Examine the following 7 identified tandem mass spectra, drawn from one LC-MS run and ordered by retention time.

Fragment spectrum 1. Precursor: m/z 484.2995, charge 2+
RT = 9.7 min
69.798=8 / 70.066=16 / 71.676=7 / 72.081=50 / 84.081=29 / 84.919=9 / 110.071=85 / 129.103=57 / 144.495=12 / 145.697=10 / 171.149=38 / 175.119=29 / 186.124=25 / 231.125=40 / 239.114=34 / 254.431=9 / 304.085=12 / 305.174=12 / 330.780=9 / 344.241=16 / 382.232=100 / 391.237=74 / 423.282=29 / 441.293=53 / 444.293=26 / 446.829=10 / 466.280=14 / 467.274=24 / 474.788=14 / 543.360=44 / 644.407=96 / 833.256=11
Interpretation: GKHTVVIGR selected as M+1
Match confidence: very high
Mods: none; Theoretical neutral mass: 965.5770 Da; Neutral mass: 966.584 Da (M+1 peak)
Peak assignments: y1 (175.119) | y4 (444.293) | y5 (543.360) | y6 (644.407) | y7++ (391.237) | b2 (186.124) | y7-H2O++ (382.232) | b3-H2O (305.174) | precursor-H2O++ (474.788) | int(HT) (239.114) | int(KHTV) (466.280) | Imm-V (72.081) | Imm-K-NH3 (84.081) | Imm-H (110.071)

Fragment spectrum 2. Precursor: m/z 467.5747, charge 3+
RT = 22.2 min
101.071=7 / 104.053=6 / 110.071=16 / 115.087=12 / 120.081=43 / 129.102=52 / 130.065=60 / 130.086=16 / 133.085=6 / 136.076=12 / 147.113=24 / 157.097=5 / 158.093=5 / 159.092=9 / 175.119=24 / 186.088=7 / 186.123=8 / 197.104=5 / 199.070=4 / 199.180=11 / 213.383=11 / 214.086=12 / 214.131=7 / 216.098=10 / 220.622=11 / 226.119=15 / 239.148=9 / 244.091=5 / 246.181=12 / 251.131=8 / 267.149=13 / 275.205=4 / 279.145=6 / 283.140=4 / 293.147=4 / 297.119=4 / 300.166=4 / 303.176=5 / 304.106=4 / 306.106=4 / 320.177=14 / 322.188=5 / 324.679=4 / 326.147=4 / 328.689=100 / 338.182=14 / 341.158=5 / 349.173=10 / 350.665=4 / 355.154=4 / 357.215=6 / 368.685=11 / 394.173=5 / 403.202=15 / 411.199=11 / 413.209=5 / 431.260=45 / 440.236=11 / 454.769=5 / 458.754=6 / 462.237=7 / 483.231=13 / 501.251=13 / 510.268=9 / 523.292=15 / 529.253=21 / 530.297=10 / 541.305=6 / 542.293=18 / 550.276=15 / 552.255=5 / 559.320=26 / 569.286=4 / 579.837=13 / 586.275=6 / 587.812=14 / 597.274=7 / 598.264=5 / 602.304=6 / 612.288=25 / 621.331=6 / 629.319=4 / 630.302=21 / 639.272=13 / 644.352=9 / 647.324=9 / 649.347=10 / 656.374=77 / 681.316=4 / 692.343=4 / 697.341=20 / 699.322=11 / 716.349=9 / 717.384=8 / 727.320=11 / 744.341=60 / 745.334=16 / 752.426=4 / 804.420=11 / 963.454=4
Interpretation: GREWTNPQGQVK selected as M+1
Match confidence: very high
Mods: none; Theoretical neutral mass: 1398.7004 Da; Protein: DUF3127 domain-containing protein (SAMN05192545_3751, A0ABY0UZI9); Neutral mass: 1399.702 Da (M+1 peak)
Peak assignments: y1 (147.113) | y2 (246.181) | y4 (431.260) | y5 (559.320) | y6 (656.374) | y6++ (328.689) | b2 (214.131) | b4 (529.253) | b5 (630.302) | b6 (744.341) | y1-H2O (129.102) | y1-NH3 (130.086) | y3-NH3 (357.215) | y5-NH3 (542.293) | y6-NH3++ (320.177) | b2-NH3 (197.104) | b3-NH3 (326.147) | b5-H2O (612.288) | b6-NH3 (727.320) | a5 (602.304) | a6 (716.349) | int(PQG) (283.140) | int(PQGQ) (411.199) | int(PQGQV) (510.268) | Imm-Q (101.071) | Imm-W (159.092)

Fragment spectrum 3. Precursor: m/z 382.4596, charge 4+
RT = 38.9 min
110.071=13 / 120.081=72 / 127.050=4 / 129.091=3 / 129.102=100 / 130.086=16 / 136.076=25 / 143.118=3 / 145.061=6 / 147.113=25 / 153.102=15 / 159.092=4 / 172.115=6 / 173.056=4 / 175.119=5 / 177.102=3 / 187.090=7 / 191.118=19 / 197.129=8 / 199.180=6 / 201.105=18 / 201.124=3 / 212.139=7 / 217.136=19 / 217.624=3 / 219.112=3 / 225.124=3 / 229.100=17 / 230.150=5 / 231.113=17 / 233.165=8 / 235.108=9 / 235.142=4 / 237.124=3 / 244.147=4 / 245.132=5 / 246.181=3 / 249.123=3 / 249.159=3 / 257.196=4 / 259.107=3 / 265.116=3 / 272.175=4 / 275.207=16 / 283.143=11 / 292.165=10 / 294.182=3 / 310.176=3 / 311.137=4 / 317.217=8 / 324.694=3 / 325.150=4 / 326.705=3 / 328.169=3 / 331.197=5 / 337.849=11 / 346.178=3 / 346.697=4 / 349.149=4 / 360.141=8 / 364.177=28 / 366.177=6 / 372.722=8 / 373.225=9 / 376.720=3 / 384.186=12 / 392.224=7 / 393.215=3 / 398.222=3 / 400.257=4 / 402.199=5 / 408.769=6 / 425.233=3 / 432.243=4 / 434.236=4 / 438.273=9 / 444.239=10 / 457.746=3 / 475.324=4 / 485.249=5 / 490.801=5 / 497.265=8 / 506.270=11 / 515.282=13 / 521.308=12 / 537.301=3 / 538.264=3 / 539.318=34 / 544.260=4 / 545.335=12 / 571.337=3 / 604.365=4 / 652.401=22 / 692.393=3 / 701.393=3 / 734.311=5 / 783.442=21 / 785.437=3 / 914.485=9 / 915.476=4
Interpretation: DGTKIPMMITYKK selected as M+1
Match confidence: very high
Mods: none; Theoretical neutral mass: 1524.8044 Da; Neutral mass: 1525.809 Da (M+1 peak)
Peak assignments: y1 (147.113) | y2 (275.207) | y3 (438.273) | y4 (539.318) | y5 (652.401) | y5++ (326.705) | y6 (783.442) | y6++ (392.224) | y7 (914.485) | y7++ (457.746) | y8++ (506.270) | y8+++ (337.849) | b2 (173.056) | b4 (402.199) | b5 (515.282) | y1-H2O (129.102) | y1-NH3 (130.086) | y2-H2O (257.196) | y4-H2O (521.308) | b4-H2O (384.186) | b5-H2O (497.265) | b9-H2O++ (485.249) | a2 (145.061) | int(MIT-H2O) (328.169) | int(MIT) (346.178) | int(PMM) (360.141) | int(TYK) (393.215) | int(GTKI) (400.257) | Imm-Y (136.076)

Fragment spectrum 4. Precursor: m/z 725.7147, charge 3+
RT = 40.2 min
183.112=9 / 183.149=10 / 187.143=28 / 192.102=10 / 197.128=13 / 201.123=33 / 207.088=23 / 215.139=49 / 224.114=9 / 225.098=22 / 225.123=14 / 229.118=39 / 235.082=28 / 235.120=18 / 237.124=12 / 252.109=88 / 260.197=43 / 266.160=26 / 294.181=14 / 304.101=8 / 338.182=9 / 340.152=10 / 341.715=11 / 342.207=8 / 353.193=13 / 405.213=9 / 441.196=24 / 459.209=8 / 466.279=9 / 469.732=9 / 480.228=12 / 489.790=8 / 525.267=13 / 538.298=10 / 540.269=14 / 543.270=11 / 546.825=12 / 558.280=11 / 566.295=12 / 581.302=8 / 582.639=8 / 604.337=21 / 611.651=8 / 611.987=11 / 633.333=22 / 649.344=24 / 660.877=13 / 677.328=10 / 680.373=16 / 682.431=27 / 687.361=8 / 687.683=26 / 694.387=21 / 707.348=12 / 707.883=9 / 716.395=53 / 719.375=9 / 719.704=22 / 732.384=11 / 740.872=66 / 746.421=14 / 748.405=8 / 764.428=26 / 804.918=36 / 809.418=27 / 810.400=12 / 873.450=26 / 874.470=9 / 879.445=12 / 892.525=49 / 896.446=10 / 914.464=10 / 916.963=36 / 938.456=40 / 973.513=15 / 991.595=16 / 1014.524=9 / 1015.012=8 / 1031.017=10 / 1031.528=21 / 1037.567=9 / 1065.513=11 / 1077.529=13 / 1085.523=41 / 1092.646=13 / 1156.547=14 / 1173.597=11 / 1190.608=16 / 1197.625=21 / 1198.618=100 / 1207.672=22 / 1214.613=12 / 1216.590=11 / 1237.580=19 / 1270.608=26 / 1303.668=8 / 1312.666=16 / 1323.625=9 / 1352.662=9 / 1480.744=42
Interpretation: IDISHKPIGQFEETRFEK selected as M+1
Match confidence: very high
Mods: none; Theoretical neutral mass: 2173.1168 Da; Neutral mass: 2174.122 Da (M+1 peak)
Peak assignments: y5 (680.373) | y6 (809.418) | y6++ (405.213) | y7 (938.456) | y7++ (469.732) | y8 (1085.523) | y8++ (543.270) | y10 (1270.608) | y12 (1480.744) | y12++ (740.872) | y13++ (804.918) | y14++ (873.450) | y15++ (916.963) | y15+++ (611.651) | y16++ (973.513) | y16+++ (649.344) | y17++ (1031.017) | y17+++ (687.683) | b2 (229.118) | b3 (342.207) | b5 (566.295) | b6 (694.387) | b17++ (1014.524) | a2 (201.123) | a5 (538.298) | precursor-H2O+++ (719.375) | precursor-NH3+++ (719.704) | int(ISH) (338.182) | int(SHK) (353.193) | int(ISHK) (466.279) | y15+++ isotope (611.987)

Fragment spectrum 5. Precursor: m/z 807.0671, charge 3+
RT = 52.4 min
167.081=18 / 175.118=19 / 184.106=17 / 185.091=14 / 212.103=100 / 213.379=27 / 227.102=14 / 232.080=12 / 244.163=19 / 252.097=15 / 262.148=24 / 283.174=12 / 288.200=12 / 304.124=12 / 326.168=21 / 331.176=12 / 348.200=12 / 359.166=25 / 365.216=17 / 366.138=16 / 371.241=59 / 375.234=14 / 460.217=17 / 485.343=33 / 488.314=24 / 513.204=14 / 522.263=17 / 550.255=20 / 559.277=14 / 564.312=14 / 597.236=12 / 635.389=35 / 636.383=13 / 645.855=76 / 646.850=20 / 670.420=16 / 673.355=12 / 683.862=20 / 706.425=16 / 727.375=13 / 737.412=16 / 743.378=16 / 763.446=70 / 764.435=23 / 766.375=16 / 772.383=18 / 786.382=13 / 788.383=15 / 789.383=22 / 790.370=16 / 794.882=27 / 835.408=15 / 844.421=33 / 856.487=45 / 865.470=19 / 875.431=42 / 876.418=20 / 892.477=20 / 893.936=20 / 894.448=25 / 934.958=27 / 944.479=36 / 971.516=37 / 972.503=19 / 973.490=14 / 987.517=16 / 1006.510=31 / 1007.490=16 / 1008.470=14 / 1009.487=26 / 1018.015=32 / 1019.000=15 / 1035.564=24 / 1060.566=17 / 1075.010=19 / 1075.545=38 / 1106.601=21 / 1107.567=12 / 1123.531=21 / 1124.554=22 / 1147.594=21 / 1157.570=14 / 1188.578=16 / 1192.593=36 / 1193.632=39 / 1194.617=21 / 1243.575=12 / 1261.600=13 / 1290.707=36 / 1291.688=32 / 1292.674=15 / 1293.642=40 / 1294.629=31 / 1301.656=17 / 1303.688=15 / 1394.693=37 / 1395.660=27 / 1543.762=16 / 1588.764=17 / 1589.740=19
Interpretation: GNPNFTVVGHTTGENEGAFLISR selected as M+2
Match confidence: high
Mods: none; Theoretical neutral mass: 2416.1771 Da; Neutral mass: 2418.179 Da (M+2 peak)
Peak assignments: y1 (175.118) | y2 (262.148) | y3 (375.234) | y4 (488.314) | y5 (635.389) | y6 (706.425) | y7 (763.446) | y8 (892.477) | y11 (1192.593) | y12 (1293.642) | y13 (1394.693) | y14++ (766.375) | y15 (1588.764) | y15++ (794.882) | y16++ (844.421) | y18++ (944.479) | y19++ (1018.015) | b11 (1124.554) | y10-H2O++ (559.277) | y15-NH3++ (786.382) | y16-H2O++ (835.408) | y19-NH3++ (1009.487) | b3-NH3 (252.097) | b4-NH3 (366.138) | b5-NH3 (513.204) | int(PNFT) (460.217)

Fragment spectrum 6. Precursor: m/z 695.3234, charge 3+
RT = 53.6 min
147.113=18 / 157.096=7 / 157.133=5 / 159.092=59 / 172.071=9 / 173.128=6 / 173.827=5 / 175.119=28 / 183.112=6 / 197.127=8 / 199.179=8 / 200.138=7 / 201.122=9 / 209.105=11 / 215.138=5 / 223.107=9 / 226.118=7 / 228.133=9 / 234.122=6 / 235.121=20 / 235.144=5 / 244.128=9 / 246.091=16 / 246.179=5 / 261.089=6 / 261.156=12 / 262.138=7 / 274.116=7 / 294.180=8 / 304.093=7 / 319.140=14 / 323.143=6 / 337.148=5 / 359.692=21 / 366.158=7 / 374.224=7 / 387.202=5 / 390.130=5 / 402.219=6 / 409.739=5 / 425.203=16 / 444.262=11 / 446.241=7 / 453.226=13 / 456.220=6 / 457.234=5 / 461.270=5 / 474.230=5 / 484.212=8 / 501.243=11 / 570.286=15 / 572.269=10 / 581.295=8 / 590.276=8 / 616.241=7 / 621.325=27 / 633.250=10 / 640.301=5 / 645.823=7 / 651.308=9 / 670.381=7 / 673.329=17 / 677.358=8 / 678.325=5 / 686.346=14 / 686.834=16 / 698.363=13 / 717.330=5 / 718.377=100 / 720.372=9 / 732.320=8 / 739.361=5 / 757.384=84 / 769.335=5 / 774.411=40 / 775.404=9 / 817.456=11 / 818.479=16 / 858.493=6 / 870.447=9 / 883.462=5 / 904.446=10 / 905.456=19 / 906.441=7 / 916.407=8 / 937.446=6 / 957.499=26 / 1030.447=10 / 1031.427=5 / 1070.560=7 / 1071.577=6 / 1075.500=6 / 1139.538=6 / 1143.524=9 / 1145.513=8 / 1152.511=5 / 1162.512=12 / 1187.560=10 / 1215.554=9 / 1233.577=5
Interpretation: VGSMEEVSTSGNWPPVYDK selected as M+2
Match confidence: very high
Mods: none; Theoretical neutral mass: 2080.9412 Da; Neutral mass: 2082.948 Da (M+2 peak)
Peak assignments: y1 (147.113) | y2 (262.138) | y3 (425.203) | y5 (621.325) | y6 (718.377) | y6++ (359.692) | y7 (904.446) | y9 (1075.500) | b2 (157.096) | b3 (244.128) | b6 (633.250) | b7 (732.320) | y8-NH3++ (501.243) | y10-NH3 (1145.513) | b3-H2O (226.118) | int(PPV) (294.180) | int(MEE) (390.130) | int(PPVYD) (572.269) | Imm-W (159.092) | y7 isotope (905.456)

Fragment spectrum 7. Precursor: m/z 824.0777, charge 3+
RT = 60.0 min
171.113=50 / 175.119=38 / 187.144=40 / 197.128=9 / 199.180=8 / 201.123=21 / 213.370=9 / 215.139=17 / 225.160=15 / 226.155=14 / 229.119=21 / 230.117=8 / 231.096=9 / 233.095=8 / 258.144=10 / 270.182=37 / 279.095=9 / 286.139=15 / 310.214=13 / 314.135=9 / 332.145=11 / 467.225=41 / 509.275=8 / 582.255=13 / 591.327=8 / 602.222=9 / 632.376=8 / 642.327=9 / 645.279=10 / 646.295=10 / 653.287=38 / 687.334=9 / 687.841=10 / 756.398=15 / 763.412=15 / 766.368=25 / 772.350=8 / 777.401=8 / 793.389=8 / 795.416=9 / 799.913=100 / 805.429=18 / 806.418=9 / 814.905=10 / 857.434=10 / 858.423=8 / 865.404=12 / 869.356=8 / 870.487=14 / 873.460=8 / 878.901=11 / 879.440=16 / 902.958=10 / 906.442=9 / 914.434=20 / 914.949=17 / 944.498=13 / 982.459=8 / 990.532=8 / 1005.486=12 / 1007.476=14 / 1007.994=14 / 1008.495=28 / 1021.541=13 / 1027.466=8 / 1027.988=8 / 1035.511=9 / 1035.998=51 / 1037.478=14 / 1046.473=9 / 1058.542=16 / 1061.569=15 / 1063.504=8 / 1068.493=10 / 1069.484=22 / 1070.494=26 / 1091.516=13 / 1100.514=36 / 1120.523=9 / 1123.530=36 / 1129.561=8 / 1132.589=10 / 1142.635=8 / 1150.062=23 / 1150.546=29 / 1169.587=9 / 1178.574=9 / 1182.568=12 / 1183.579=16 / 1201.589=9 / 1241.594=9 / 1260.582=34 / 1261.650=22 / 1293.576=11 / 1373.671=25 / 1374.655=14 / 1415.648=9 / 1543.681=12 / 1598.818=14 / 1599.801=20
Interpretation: GIVEGWNDPKLHDELIADYER selected as M+1
Match confidence: very high
Mods: none; Theoretical neutral mass: 2468.1972 Da; Neutral mass: 2469.211 Da (M+1 peak)
Peak assignments: y1 (175.119) | y3 (467.225) | y4 (582.255) | y5 (653.287) | y6 (766.368) | y7 (879.440) | y8 (1008.495) | y9 (1123.530) | y10 (1260.582) | y11 (1373.671) | y11++ (687.334) | y13 (1598.818) | y13++ (799.913) | y14++ (857.434) | y15++ (914.434) | y16++ (1007.476) | y17++ (1035.998) | y18++ (1100.514) | y19++ (1150.062) | b2 (171.113) | b3 (270.182) | b6 (642.327) | b17++ (944.498) | y17-NH3++ (1027.466) | y18-H2O++ (1091.516) | int(VE-CO) (201.123) | int(PK) (226.155) | int(VE) (229.119) | int(VEG) (286.139) | int(PKLHD) (591.327) | y11++ isotope (687.841)

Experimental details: In terms of species, the sample is from Maribacter sp. MAR_2009_72. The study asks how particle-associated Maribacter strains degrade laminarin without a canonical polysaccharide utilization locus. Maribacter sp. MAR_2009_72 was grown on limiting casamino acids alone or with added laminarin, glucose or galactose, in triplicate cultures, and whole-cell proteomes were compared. Protease: trypsin. MS2 spectra: HCD, acquired on Q Exactive HF.